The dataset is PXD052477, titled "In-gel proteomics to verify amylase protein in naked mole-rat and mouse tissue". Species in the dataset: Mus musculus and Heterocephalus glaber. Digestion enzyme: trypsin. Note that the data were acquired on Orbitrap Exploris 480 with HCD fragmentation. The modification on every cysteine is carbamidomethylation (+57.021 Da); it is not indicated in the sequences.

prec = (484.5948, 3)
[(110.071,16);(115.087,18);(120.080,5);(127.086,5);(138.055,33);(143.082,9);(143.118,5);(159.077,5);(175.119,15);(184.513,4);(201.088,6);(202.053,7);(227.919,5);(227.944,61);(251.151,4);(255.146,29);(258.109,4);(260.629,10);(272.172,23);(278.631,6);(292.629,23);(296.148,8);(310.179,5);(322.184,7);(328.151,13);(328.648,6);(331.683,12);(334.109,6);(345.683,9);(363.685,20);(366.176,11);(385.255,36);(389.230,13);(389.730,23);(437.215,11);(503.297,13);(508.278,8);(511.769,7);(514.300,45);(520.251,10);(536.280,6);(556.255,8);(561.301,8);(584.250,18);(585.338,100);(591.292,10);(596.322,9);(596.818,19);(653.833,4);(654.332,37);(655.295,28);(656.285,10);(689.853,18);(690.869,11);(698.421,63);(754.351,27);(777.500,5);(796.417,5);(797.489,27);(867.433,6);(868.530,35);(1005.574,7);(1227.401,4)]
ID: AM[Oxidation]DLHAVLAEIPR
ID confidence: confident, 99%
Mods: oxidation on M2
Molecular formula: C63H106N18O19S
Theoretical neutral mass: 1450.7602 Da
Intensity explained: 59%
Bonds covered: 11 of 12
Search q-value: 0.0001
From protein: Nuclear receptor-binding protein 2 (NRBP2, A0A0P6J5H0)
Position in protein: 472-484
Organism: Heterocephalus glaber
Precursor neutral mass: 1450.763 Da
Stretches of unproven order: M2-D3
Peak assignments: 585.338 (y5+), 698.421 (y6+), 514.300 (y4+), 385.255 (y3+), 868.530 (y8+), 255.146 (y2-NH3+), 655.295 (b6+), 797.489 (y7+), 754.351 (b7+), 272.172 (y2+), 292.629 (b5++), 584.250 (b5+), 110.071 (Imm-H), 175.119 (y1+), 328.151 (b6++), 503.297 (y9++), 366.176 (int(DLH)), 437.215 (int(DLHA)), 690.869 (y12++), 520.251 (b5-CH4SO+), 591.292 (b6-CH4SO+), 556.255 (a5+), 1005.574 (y9+), 867.433 (b8+), 201.088 (int(AE)), 334.109 (b3+), 251.151 (int(LH))